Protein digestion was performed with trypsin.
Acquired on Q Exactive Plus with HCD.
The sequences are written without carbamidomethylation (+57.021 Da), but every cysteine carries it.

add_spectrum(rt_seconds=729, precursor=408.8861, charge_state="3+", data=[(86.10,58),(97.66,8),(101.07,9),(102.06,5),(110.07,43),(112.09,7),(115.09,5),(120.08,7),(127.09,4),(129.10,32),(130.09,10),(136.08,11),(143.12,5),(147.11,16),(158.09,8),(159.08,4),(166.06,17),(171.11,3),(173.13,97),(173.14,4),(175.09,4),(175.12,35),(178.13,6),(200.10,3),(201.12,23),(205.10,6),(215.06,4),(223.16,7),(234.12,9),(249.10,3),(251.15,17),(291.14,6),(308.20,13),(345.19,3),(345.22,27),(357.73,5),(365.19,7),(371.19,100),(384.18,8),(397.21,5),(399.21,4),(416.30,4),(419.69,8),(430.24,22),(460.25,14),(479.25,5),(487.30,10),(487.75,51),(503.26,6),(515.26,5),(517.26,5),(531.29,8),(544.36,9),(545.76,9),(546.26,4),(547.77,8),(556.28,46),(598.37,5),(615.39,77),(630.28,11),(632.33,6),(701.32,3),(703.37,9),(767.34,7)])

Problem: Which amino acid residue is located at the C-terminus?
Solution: Arginine, R.

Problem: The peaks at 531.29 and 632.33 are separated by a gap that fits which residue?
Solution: Spacing 101.04 -> threonine (T), residue mass 101.05.

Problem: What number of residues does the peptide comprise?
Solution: Length: 11 residues.

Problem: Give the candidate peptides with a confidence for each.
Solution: LHDRATADAVR
Probability: 99%

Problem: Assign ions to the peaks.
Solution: 86.10 (immonium L/I); 110.07 (immonium H); 112.09 (immonium R-17); 158.09 (y1-17); 175.12 (y1); 223.16 (a2); 251.15 (b2); 345.22 (y3); 371.19 (y10^3); 430.24 (y8^2); 460.25 (y4); 479.25 (y9-17^2); 487.75 (y9^2); 517.26 (b10-17^2); 531.29 (y5); 547.77 (y10-17^2); 556.28 (y10^2); 632.33 (y6); 703.37 (y7)